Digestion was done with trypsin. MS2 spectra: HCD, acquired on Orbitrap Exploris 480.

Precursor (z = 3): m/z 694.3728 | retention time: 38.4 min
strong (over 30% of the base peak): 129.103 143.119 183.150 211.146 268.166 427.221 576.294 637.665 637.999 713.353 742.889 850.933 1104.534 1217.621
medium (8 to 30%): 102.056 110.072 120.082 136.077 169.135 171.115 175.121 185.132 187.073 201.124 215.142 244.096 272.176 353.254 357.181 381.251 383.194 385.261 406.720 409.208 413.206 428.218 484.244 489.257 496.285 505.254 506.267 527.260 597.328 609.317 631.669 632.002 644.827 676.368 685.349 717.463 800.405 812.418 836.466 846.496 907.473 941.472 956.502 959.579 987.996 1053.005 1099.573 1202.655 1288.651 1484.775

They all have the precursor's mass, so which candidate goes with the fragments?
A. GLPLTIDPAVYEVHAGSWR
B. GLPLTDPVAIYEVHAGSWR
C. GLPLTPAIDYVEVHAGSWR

The answer is B.

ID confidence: 99%
Peak labels:
| m/z | ion |
|---|---|
| 175.12 | y1 |
| 505.25 | y4 |
| 576.29 | y5 |
| 713.35 | y6 |
| 357.18 | y6²⁺ |
| 812.42 | y7 |
| 406.72 | y7²⁺ |
| 941.47 | y8 |
| 1104.53 | y9 |
| 1217.62 | y10 |
| 609.32 | y10²⁺ |
| 1288.65 | y11 |
| 644.83 | y11²⁺ |
| 1484.78 | y13 |
| 742.89 | y13²⁺ |
| 800.41 | y14²⁺ |
| 850.93 | y15²⁺ |
| 907.47 | y16²⁺ |
| 637.67 | y17³⁺ |
| 171.12 | b2 |
| 268.17 | b3 |
| 381.25 | b4 |
| 597.33 | b6 |
| 685.35 | y12-H2O²⁺ |
| 676.37 | b7-H2O |
| 959.58 | b10-H2O |
| 143.12 | a2 |
| 183.15 | int(LP-CO) |
| 185.13 | int(AI) |
| 211.15 | int(LP) |
| 215.14 | int(LT) |
| 383.19 | int(DPVA) |
| 413.21 | int(TDPV) |
| 427.22 | int(PLTD) |
| 102.06 | Imm-E |
| 110.07 | Imm-H |
| 136.08 | Imm-Y |
| 638.00 | y17³⁺ 13C |